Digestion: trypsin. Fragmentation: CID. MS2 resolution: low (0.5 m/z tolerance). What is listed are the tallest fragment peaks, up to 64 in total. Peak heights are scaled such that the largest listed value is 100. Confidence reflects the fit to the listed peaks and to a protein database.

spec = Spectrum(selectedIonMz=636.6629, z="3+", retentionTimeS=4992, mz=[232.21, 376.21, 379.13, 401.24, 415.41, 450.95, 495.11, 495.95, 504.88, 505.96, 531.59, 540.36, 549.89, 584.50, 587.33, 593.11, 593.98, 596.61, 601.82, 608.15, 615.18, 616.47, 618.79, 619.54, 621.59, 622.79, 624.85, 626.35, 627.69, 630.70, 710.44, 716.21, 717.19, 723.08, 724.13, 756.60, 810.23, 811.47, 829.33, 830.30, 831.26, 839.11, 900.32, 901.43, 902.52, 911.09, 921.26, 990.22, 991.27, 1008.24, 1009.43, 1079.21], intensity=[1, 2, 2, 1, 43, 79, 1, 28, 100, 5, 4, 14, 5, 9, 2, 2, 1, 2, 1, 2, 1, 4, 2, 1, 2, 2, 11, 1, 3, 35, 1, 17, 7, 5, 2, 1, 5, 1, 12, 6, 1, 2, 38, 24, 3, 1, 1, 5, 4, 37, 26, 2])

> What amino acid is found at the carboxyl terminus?
R, that is, arginine.

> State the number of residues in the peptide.
15 residues.

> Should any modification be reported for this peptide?
Yes. To be listed: a TMT 6/10/11-plex tag on the N-terminus.

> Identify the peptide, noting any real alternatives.
  [+229.1629]-MILEIAPTSDNDFGR: very high

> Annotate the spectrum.
504.88	y9 2+
900.32	b6
1008.24	y9
630.70	prec-H2O 3+
495.95	y9-NH3 2+ or y9-H2O 2+
1009.43	y9 13C
901.43	b6 13C
716.21	b4
540.36	y10 2+
829.33	b5
584.50	b9-H2O 2+
717.19	b4 13C
830.30	b5 13C
810.23	y7
990.22	y9-H2O
549.89	b8 2+
723.08	y6
724.13	y6 13C
596.61	y11 2+
587.33	b3

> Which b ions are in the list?
b3, b4, b5, b6 and b8.

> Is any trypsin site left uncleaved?
The peptide contains none.